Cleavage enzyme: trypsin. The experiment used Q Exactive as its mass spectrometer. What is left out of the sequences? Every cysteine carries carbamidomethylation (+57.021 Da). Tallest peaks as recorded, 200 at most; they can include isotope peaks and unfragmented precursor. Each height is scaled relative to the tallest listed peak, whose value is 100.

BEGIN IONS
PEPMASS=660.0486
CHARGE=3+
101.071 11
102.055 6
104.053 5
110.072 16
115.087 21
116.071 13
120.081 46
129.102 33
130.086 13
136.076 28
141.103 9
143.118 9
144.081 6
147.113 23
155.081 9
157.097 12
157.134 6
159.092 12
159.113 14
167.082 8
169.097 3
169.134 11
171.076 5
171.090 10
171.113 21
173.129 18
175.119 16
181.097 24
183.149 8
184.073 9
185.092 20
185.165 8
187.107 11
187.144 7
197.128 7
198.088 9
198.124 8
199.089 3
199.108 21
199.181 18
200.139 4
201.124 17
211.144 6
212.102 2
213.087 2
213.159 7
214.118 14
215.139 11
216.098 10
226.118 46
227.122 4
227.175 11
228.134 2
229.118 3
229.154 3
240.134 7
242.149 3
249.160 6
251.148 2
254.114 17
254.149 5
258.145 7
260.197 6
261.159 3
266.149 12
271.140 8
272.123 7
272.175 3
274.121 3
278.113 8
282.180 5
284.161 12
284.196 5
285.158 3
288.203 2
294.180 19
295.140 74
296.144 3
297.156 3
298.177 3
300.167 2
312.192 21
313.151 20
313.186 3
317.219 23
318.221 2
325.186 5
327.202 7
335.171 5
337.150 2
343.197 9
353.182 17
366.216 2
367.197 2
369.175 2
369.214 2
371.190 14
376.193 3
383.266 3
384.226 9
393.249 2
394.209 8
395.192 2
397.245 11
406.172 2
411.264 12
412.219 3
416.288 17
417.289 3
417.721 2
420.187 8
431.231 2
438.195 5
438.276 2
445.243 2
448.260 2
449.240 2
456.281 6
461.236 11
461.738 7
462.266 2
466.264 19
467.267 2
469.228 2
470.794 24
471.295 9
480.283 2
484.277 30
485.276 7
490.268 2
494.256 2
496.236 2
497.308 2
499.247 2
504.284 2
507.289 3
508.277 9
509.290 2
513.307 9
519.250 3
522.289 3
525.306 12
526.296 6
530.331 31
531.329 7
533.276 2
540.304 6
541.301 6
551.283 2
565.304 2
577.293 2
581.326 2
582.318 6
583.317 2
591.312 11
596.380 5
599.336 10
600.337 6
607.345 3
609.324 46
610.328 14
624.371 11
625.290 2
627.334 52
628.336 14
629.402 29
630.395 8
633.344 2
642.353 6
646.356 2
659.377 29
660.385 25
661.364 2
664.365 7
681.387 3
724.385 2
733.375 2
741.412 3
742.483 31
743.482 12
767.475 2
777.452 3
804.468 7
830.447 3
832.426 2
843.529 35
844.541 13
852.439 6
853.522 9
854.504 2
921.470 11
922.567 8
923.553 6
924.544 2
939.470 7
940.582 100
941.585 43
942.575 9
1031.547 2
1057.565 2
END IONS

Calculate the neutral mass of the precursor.
The m/z less the proton mass (1.00728), all multiplied by 3, is 1977.124 Da.

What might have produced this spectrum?
* SPSVLE[Methyl]PQSVPTLVNVGLK [0.90]

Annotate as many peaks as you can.
101.071 -> imm. Q, 129.102 -> y1-H2O, 130.086 -> y1-NH3, 143.118 -> internal GL-CO, 147.113 -> y1, 157.097 -> a2, 159.113 -> y3 2+, 167.082 -> b2-H2O, 169.097 -> internal SV-H2O, 169.134 -> internal VP-CO, 171.113 -> internal GL, 181.097 -> internal PT-H2O, 185.092 -> b2, 185.165 -> internal VL-CO, 187.107 -> internal SV, 187.144 -> internal TL-CO, 197.128 -> internal VP, 198.088 -> internal QS-H2O, 198.124 -> internal PQ-CO, 199.089 -> internal QS-H2O 13C, 199.108 -> internal PT, 213.159 -> internal VL, 214.118 -> internal VN, 215.139 -> internal TL, 216.098 -> internal QS, 226.118 -> internal PQ, 227.122 -> internal PQ 13C, 254.114 -> b3-H2O, 260.197 -> y2, 266.149 -> internal PSV-H2O, 271.140 -> internal NVG, 272.123 -> b3, 284.161 -> internal PSV, 294.180 -> internal PTL-H2O, 295.140 -> internal PQS-H2O, 296.144 -> internal PQS-H2O 13C, 298.177 -> internal VPT, 312.192 -> internal PTL, 313.151 -> internal PQS, 313.186 -> internal VNV, 317.219 -> y3, 318.221 -> y3 13C, 327.202 -> internal LVN, 343.197 -> a4, 353.182 -> b4-H2O, 369.175 -> internal E[Methyl]PQ, 371.190 -> b4, 384.226 -> internal NVGL, 397.245 -> internal PSVL, 412.219 -> internal PQSV, 416.288 -> y4, 417.289 -> y4 13C, 456.281 -> a5, 466.264 -> b5-H2O, 467.267 -> b5-H2O 13C, 470.794 -> y9 2+, 471.295 -> y9 2+ 13C, 484.277 -> b5, 485.276 -> b5 13C, 513.307 -> y5-NH3, 525.306 -> internal PTLVN, 530.331 -> y5, 540.304 -> internal PSVLE[Methyl], 599.336 -> a6, 600.337 -> a6 13C, 609.324 -> b6-H2O, 610.328 -> b6-H2O 13C, 624.371 -> internal PTLVNV, 627.334 -> b6, 628.336 -> b6 13C, 629.402 -> y6, 724.385 -> b7, 742.483 -> y7, 743.482 -> y7 13C, 804.468 -> y15 2+, 843.529 -> y8, 852.439 -> b8, 921.470 -> b9-H2O, 922.567 -> y9-H2O, 923.553 -> y9-NH3, 939.470 -> b9, 940.582 -> y9, 941.585 -> y9 13C